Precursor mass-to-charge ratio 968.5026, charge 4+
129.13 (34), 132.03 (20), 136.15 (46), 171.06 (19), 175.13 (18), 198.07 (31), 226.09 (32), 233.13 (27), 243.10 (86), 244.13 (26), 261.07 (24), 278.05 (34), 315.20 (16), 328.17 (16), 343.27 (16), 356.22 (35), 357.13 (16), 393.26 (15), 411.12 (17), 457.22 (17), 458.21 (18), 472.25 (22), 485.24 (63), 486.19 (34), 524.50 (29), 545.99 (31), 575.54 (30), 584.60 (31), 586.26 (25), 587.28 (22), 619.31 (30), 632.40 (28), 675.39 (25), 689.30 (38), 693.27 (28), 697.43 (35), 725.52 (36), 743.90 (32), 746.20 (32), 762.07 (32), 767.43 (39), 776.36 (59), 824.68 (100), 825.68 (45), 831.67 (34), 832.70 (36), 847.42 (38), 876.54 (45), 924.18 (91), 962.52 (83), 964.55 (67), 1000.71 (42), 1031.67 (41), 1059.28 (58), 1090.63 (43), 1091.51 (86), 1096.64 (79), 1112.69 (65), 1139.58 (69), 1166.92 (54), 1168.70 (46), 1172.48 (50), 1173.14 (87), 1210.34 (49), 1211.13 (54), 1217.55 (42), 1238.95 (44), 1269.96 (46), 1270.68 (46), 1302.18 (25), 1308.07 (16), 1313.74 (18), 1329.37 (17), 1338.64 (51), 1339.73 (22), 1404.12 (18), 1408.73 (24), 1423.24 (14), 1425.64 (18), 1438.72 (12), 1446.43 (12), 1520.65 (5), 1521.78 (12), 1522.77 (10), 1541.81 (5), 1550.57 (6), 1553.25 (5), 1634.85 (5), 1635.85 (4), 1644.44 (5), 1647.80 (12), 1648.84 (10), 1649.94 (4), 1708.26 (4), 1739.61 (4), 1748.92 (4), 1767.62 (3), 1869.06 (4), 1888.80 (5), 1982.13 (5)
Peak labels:
y5: 675.39
y6: 776.36
y8: 962.52
y9: 1090.63
y10^2: 619.31
y11: 1338.64
y13: 1550.57
y14: 1647.80
y14^2: 824.68
y18^2: 1031.67
y29^2: 1708.26
y31^3: 1210.34
b2: 243.10
b3: 356.22
b4: 457.22
b13^2: 767.43
b19^2: 1112.69
b21^2: 1217.55
y1-18: 129.13
b25-18^2: 1446.43
a3: 328.17
y9^2 or y4: 545.99
y11 M+1: 1339.73
y14 M+1: 1648.84
Possible identities:
1) NQITQLESLKQLHEFAITEPLVTFQGETENREK (confident)
Modifications: none
Protein: Centrosomal protein of 55 kDa (CEP55, Q53EZ4)
Organism: Homo sapiens
Neutral mass: 3869.981 Da
Order not shown by the fragments: N1-Q2, Q5-H13, E14-F15, A16-E19, G26-E27, E29-K33

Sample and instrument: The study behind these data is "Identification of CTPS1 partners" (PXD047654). Organism: Homo sapiens. Digest: trypsin. How were the spectra acquired? On Orbitrap Fusion, using HCD. The fragment scans are low resolution (about ±0.5 m/z).